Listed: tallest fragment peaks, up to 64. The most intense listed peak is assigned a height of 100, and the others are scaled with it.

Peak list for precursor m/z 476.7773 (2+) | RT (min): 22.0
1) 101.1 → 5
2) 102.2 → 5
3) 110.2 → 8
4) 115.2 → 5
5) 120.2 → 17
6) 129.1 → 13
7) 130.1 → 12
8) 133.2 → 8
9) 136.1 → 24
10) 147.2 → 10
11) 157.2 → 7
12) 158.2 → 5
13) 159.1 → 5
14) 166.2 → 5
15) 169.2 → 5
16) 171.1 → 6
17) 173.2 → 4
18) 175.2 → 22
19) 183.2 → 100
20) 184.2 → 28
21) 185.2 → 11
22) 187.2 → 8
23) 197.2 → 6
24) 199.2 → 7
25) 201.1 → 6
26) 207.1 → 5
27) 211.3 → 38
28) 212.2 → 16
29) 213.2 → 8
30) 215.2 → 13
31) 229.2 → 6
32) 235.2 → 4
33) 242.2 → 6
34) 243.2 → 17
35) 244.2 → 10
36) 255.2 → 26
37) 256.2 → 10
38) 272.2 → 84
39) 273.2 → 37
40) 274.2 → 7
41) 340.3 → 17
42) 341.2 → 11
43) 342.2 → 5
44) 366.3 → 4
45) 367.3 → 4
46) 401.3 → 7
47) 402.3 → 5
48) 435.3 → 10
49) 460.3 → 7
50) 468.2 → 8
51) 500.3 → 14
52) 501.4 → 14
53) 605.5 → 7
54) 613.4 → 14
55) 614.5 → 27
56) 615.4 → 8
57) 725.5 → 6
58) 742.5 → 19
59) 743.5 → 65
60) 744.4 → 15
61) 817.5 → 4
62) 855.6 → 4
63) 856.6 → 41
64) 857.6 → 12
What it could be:
- PLELVEPR (confidence 0.99)
Modifications: none; Elemental formula: C43H73N11O13; Calculated mass: 951.5389 Da; Explained intensity: 39%; Species: Apis mellifera; Order not fixed by the main ion series: none
Peak assignments: 157.2 (y1-H2O); 175.2 (y1); 183.2 (a2); 211.3 (b2); 255.2 (y2-NH3); 272.2 (y2); 340.3 (b3); 401.3 (y3); 435.3 (b4-H2O); 500.3 (y4); 613.4 (y5); 725.5 (y6-NH3); 742.5 (y6); 855.6 (y7)

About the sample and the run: The sample originates from Apis mellifera. The sample: material: hemocytes; extract: cell-surface tryptic shaving peptides. The enzyme used for digestion was trypsin. The instrument in this experiment was Orbitrap Exploris 240; ions were fragmented by HCD. Fragment m/z values are accurate only to about 0.5.